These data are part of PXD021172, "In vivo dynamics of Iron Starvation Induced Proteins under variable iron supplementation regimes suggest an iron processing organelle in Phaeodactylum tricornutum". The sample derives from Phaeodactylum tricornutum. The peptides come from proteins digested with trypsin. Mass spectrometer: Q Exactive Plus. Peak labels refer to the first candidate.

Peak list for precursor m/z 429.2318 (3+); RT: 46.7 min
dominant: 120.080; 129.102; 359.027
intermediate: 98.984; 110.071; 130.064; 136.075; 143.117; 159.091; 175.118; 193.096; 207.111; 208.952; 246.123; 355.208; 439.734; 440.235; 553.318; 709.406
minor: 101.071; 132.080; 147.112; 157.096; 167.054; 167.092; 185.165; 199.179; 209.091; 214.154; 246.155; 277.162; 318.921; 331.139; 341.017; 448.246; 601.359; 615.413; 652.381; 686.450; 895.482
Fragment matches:
175.118  y1
246.155  y2
440.235  y3
553.318  y4
277.162  y4++
652.381  y5
709.406  y6
355.208  y6++
895.482  y7
448.246  y7++
157.096  b2
439.734  y7-NH3++
129.102  a2
331.139  int. SWG
110.071  imm H
120.080  imm F
159.091  imm W
Possible identities:
1) GVFSWGVIH[Carbamidomethyl]AR (90%)
Mods: carbamidomethylation on H9
Precursor mass error: +0.6 ppm
Share of listed intensity explained: 53%
Bonds covered: 8 of 10
Protein: Methyltransferase domain-containing protein (PTTT1_LOCUS41495, A0A8J9SFU0)